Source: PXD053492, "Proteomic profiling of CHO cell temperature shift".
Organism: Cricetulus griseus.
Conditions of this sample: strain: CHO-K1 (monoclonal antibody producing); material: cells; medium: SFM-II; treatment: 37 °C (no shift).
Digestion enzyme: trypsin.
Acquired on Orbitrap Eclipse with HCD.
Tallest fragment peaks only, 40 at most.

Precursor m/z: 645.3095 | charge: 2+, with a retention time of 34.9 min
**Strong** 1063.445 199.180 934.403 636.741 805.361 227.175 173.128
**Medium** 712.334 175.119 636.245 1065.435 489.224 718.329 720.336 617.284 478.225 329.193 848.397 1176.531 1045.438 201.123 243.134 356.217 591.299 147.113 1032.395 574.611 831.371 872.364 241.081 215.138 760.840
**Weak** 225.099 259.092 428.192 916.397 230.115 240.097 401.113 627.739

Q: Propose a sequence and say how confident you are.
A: IIEESTQC(cam)GPR (99%)

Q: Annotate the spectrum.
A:
y(1) 175.119
a(2) 199.180
internal IE-CO 215.138
b(2) 227.175
internal TQ 230.115
internal EE-H2O 241.081
internal IE 243.134
internal EE 259.092
y(3) 329.193
b(3) 356.217
y(4) 489.224
y(5) 617.284
y(6) 718.329
y(7) 805.361
y(8)-H2O 916.397
y(8) 934.403
y(9)-H2O 1045.438
y(9) 1063.445
y(10) 1176.531

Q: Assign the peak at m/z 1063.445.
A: mz=1063.445; ion=y(9); description=the last 9 residues (EESTQCGPR), charge 1+